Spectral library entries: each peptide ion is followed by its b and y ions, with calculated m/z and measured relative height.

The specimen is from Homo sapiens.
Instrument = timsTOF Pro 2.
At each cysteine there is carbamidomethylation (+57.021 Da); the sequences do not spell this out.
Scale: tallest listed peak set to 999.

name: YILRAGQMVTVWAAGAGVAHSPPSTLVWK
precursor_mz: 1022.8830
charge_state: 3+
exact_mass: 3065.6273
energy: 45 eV
masses: [333.19, 516.79, 567.31, 617.38, 689.88, 830.48, 927.53, 933.50, 1014.56, 1027.04, 1032.57, 1070.56, 1232.68, 1318.19, 1321.73]
heights: [550, 60, 999, 563, 677, 389, 355, 510, 925, 610, 181, 456, 677, 322, 168]
assignment: ["y2", "b9(2+)", "b10(2+)", "b5", "y13(2+)", "y7", "y8", "b8", "y9", "b20(2+)", "b9", "b21(2+)", "b11", "b26(2+)", "y12"]

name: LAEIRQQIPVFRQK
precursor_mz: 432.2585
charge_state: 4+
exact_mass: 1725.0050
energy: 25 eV
masses: [387.73, 431.27, 476.78, 578.34, 583.36, 650.39, 677.41, 706.93, 771.45, 774.46, 839.47]
heights: [999, 388, 401, 799, 227, 497, 807, 83, 331, 938, 532]
assignment: ["y6(2+)", "y3", "b8(2+)", "y4", "b5", "y10(2+)", "y5", "y11(2+)", "y12(2+)", "y6", "b7"]

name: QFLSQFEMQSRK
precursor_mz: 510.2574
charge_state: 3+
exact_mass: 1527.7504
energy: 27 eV
masses: [276.13, 303.21, 325.18, 389.22, 389.70, 390.25, 463.23, 476.25, 518.30, 527.26, 570.78, 604.31, 627.32, 649.35, 700.85, 751.38, 778.39, 925.46, 1011.46, 1053.51, 1140.55]
heights: [232, 137, 254, 260, 340, 237, 402, 140, 338, 282, 999, 254, 547, 692, 70, 232, 745, 405, 87, 28, 170]
assignment: ["b2", "y2", "y5(2+)", "b3", "y6(2+)", "y3", "y7(2+)", "b4", "y4", "y8(2+)", "y9(2+)", "b5", "y10(2+)", "y5", "y11(2+)", "b6", "y6", "y7", "b8", "y8", "y9"]

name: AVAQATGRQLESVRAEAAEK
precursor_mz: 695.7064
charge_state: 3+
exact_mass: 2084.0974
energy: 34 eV
masses: [242.15, 276.16, 418.23, 442.24, 480.76, 498.78, 618.31, 769.92, 822.94, 858.46, 869.96, 883.47, 905.48, 922.48, 958.00, 960.51, 970.00, 1125.60]
heights: [203, 72, 753, 803, 912, 724, 724, 898, 999, 688, 239, 362, 753, 594, 659, 362, 536, 65]
assignment: ["b3", "y2", "y4", "b9(2+)", "y9(2+)", "b10(2+)", "y6", "b15(2+)", "y15(2+)", "y16(2+)", "b17(2+)", "b9", "b18(2+)", "y17(2+)", "y18(2+)", "y9", "b19(2+)", "b11"]

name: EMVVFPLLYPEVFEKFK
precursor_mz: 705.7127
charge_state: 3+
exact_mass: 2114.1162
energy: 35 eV
masses: [261.09, 360.16, 422.28, 459.23, 512.28, 551.32, 593.81, 606.30, 650.35, 698.39, 703.35, 706.89, 755.42, 797.46, 816.43, 828.96, 878.49, 926.50, 929.52, 1023.55, 1186.61, 1189.63, 1299.70, 1509.84]
heights: [358, 242, 169, 250, 329, 192, 489, 396, 315, 64, 329, 370, 999, 137, 245, 620, 367, 108, 163, 618, 224, 210, 157, 149]
assignment: ["b2", "b3", "y3", "b4", "y8(2+)", "y4", "y9(2+)", "b5", "y10(2+)", "y5", "b6", "y11(2+)", "y12(2+)", "y6", "b7", "y13(2+)", "y14(2+)", "y7", "b8", "y8", "y9", "b10", "y10", "y12"]

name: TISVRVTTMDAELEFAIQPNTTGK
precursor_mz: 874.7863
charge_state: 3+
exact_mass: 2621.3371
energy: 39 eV
masses: [588.31, 617.33, 652.83, 656.41, 745.38, 757.46, 773.89, 858.47, 858.50, 882.95, 929.51, 1076.57, 1104.57, 1175.61, 1546.78]
heights: [999, 443, 475, 330, 344, 280, 524, 167, 108, 520, 398, 389, 203, 276, 104]
assignment: ["b11(2+)", "y6", "b12(2+)", "b6", "y7", "b7", "b14(2+)", "y8", "b8", "b16(2+)", "y9", "y10", "b10", "b11", "b14"]

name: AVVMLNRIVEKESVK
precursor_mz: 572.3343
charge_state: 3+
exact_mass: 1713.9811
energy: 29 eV
masses: [246.18, 270.18, 401.22, 409.73, 462.26, 466.28, 514.31, 563.33, 590.35, 601.35, 657.89, 719.39, 723.41, 735.41, 772.95, 784.45, 818.46, 822.48, 897.53, 931.55]
heights: [100, 136, 119, 165, 131, 180, 71, 92, 92, 414, 360, 76, 482, 129, 999, 129, 119, 79, 104, 66]
assignment: ["y2", "b3", "b4", "y7(2+)", "y4", "y8(2+)", "b5", "b10(2+)", "y5", "y10(2+)", "y11(2+)", "y6", "y12(2+)", "b13(2+)", "y13(2+)", "b7", "y7", "y14(2+)", "b8", "y8"]

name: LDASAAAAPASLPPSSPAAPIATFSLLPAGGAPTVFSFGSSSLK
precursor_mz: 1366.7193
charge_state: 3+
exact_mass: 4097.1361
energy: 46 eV
masses: [529.26, 671.34, 959.48, 962.01, 1039.54, 1256.65, 1327.69, 1609.82]
heights: [830, 999, 432, 635, 506, 486, 412, 317]
assignment: ["b6", "b8", "y9", "y20(2+)", "b12", "y12", "y13", "y17"]

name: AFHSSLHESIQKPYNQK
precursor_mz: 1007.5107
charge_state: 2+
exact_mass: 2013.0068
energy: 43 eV
masses: [356.17, 643.32, 649.33, 905.48, 1105.60, 1365.69, 1371.70]
heights: [598, 607, 280, 616, 588, 999, 327]
assignment: ["b3", "b6", "y5", "y7", "y9", "b12", "y11"]

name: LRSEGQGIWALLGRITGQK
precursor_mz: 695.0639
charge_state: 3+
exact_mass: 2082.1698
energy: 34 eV
masses: [433.24, 436.77, 486.27, 493.31, 514.27, 528.83, 543.29, 549.79, 606.33, 621.87, 671.35, 702.43, 728.37, 759.45, 825.98, 841.45, 872.53, 876.50, 905.01, 969.04, 985.62, 1027.53, 1056.65, 1098.57, 1211.65, 1242.73]
heights: [407, 826, 833, 789, 654, 62, 801, 728, 740, 943, 512, 284, 339, 641, 734, 999, 438, 746, 574, 962, 592, 395, 567, 647, 253, 154]
assignment: ["y4", "y8(2+)", "b4", "y9(2+)", "b9(2+)", "y10(2+)", "b5", "b10(2+)", "b11(2+)", "y11(2+)", "b6", "y6", "b7", "y7", "b15(2+)", "b8", "y8", "b16(2+)", "b17(2+)", "b18(2+)", "y9", "b9", "y10", "b10", "b11", "y11"]

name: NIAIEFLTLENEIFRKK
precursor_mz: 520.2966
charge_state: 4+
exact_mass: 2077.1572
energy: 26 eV
masses: [275.21, 299.17, 412.26, 431.31, 467.78, 532.30, 541.30, 578.38, 588.84, 639.36, 688.37, 691.46, 695.91, 769.44, 820.50, 833.96, 890.50, 934.55, 1063.59]
heights: [179, 362, 583, 423, 385, 381, 355, 473, 511, 915, 286, 252, 999, 629, 263, 538, 442, 103, 103]
assignment: ["y2", "b3", "b4", "y3", "y7(2+)", "y8(2+)", "b5", "y4", "y9(2+)", "y10(2+)", "b6", "y5", "y11(2+)", "y12(2+)", "y6", "y13(2+)", "y14(2+)", "y7", "y8"]

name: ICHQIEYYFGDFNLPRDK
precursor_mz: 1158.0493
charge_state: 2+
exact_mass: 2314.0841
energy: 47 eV
masses: [515.29, 628.38, 652.32, 889.49, 944.43, 1107.49, 1208.61]
heights: [999, 467, 811, 516, 401, 614, 500]
assignment: ["y4", "y5", "b5", "y7", "b7", "b8", "y10"]

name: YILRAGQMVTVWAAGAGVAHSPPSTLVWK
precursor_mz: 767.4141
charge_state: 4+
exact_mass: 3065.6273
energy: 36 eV
masses: [277.15, 333.19, 390.24, 432.26, 464.27, 516.79, 545.34, 567.31, 616.84, 689.88, 709.88, 745.40, 753.91, 789.43, 802.46, 824.94, 917.98, 927.53, 933.50, 958.51, 967.52, 1014.56, 1018.04, 1032.57, 1067.58, 1133.61, 1151.62, 1232.68]
heights: [469, 349, 346, 265, 129, 29, 362, 453, 278, 278, 440, 223, 288, 304, 239, 356, 417, 271, 207, 999, 149, 87, 530, 120, 171, 265, 152, 249]
assignment: ["b2", "y2", "b3", "y3", "y8(2+)", "b9(2+)", "y4", "b10(2+)", "b11(2+)", "y13(2+)", "b12(2+)", "b13(2+)", "y15(2+)", "y16(2+)", "b7", "y17(2+)", "y18(2+)", "y8", "b8", "b19(2+)", "y19(2+)", "y9", "y20(2+)", "b9", "y21(2+)", "b10", "y10", "b11"]

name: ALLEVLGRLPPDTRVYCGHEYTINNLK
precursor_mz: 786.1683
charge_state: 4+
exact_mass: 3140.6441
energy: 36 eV
masses: [427.26, 483.31, 488.28, 639.41, 702.41, 852.53, 865.48, 934.46, 965.61, 994.52, 1006.04, 1040.50, 1062.67, 1089.03, 1139.09, 1274.75]
heights: [999, 828, 848, 381, 644, 532, 381, 427, 434, 256, 776, 355, 552, 815, 440, 243]
assignment: ["b4", "b9(2+)", "y4", "b6", "y6", "b8", "y7", "y15(2+)", "b9", "y8", "b18(2+)", "y17(2+)", "b10", "y18(2+)", "b20(2+)", "b12"]